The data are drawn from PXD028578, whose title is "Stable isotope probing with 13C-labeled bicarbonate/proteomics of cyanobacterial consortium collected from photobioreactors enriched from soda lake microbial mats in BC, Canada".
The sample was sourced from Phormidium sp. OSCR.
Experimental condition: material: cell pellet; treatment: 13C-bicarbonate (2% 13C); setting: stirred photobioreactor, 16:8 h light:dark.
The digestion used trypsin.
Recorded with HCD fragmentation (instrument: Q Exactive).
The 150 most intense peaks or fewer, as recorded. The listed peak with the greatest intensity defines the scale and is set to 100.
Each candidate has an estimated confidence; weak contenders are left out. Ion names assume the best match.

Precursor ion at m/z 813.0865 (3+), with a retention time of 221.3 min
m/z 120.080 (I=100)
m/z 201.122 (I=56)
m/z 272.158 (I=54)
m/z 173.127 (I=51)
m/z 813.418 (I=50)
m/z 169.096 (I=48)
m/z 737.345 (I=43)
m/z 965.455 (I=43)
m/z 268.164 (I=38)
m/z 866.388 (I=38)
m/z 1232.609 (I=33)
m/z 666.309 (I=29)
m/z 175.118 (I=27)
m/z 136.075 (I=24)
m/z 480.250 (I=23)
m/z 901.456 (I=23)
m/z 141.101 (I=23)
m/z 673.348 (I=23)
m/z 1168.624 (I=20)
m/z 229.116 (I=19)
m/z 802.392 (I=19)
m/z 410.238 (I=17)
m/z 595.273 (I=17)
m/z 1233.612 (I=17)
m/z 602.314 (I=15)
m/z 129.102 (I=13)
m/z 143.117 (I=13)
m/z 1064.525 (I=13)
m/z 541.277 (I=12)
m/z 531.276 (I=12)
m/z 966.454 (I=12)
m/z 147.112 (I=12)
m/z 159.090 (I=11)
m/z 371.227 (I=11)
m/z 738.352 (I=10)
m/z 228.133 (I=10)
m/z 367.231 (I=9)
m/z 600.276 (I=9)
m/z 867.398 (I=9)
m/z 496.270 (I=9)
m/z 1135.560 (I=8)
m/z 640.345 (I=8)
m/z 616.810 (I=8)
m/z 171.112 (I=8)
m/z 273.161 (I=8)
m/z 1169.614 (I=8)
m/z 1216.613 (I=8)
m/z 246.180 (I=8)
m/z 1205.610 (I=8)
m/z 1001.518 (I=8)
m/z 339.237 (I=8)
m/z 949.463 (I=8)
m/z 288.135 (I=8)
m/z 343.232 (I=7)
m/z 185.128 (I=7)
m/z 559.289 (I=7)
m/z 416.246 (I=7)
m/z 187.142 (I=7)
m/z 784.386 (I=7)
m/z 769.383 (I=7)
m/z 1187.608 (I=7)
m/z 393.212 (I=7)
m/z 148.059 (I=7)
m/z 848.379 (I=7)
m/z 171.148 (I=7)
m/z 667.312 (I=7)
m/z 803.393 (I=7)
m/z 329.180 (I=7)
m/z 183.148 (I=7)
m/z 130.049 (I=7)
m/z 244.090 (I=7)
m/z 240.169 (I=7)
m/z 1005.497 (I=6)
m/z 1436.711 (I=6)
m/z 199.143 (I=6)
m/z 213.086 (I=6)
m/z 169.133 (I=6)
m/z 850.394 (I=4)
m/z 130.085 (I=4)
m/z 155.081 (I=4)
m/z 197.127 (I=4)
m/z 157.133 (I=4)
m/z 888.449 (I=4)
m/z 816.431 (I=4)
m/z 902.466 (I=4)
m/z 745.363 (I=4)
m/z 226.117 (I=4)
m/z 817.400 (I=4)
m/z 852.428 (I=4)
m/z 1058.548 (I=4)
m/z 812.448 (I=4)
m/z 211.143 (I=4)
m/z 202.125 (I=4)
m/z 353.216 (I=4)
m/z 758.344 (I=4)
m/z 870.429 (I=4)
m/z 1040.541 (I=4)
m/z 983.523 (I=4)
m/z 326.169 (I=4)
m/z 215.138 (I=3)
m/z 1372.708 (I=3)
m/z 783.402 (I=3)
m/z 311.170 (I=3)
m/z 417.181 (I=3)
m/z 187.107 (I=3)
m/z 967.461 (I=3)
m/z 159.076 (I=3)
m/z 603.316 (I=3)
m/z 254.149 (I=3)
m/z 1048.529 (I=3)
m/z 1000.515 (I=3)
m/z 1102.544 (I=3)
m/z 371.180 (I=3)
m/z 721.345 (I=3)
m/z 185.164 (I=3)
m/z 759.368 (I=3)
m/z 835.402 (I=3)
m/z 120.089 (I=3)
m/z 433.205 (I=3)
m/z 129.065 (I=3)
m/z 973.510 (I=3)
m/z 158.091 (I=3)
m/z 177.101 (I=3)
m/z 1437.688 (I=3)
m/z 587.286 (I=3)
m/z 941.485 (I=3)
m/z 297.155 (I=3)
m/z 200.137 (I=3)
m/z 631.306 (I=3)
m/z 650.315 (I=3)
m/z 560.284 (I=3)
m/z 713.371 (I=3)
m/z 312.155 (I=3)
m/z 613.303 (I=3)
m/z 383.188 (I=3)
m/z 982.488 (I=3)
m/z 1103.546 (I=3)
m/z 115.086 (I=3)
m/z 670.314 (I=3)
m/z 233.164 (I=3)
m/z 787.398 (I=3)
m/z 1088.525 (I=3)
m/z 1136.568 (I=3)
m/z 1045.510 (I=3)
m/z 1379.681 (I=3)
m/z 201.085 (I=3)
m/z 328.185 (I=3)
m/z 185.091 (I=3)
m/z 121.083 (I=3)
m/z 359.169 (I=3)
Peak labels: imm. F (120.080), imm. F iso1 (121.083), y1-H2O (129.102), y1-NH3 (130.085), PA-CO internal (141.101), AV-CO internal (143.117), y1 (147.112), IA-CO internal (157.133), PA internal (169.096), AV internal (171.112), VV-CO internal (171.148), a2 (173.127), IA internal (185.128), TL-CO internal (187.142), TL-H2O internal (197.127), VV internal (199.143), EA internal (201.085), b2 (201.122), b2 iso1 (202.125), TL internal (215.138), AVG internal (228.133), VE internal (229.116), y2 (246.180), b3-H2O (254.149), PAV internal (268.164), b3 (272.158), b3 iso1 (273.161), VGM internal (288.135), VVE internal (328.185), a4 (343.232), b4-H2O (353.216), PAVV internal (367.231), b4 (371.227), y3 (393.212), b5-H2O (410.238), y4-CH4SO (416.246), GMVE internal (417.181), y4 (480.250), PAVVE internal (496.270), y5-CH4SO (531.276), b6-H2O (541.277), b6 (559.289), y5 (595.273), y6-CH4SO (602.314), y6-CH4SO iso1 (603.316), y12++ (616.810), b7-H2O (640.345), y6 (666.309), y6 iso1 (667.312), y7-CH4SO (673.348), y7 (737.345), y7 iso1 (738.352), b8-H2O (769.383), b8 (787.398), y8-CH4SO (802.392), y8-CH4SO iso1 (803.393), y16-NH3++ (817.400), y8-H2O (848.379), y8 (866.388), y8 iso1 (867.398), b9-H2O (870.429), b9 (888.449), y9-CH4SO (901.456), y9-CH4SO iso1 (902.466), y9 (965.455), y9 iso1 (966.454), y9 iso2 (967.461), b10-H2O (983.523), y19++ (1005.497), b11-H2O (1040.541), b11 (1058.548), y10 (1064.525), y11 (1135.560), y11 iso1 (1136.568), b12-H2O (1187.608), b12 (1205.610), y12 (1232.609), y12 iso1 (1233.612), y14-CH4SO (1372.708), y13 (1379.681), y14 (1436.711)
Assignment: SIAVGMVETLGFPAVVEAADSM(ox)VK
Chance of being right: 0.99
Formula: C107H177N25O35S2
Precursor error: +4.0 ppm
Matched intensity: 74%
Order taken from the database: S1-I2, V7-E8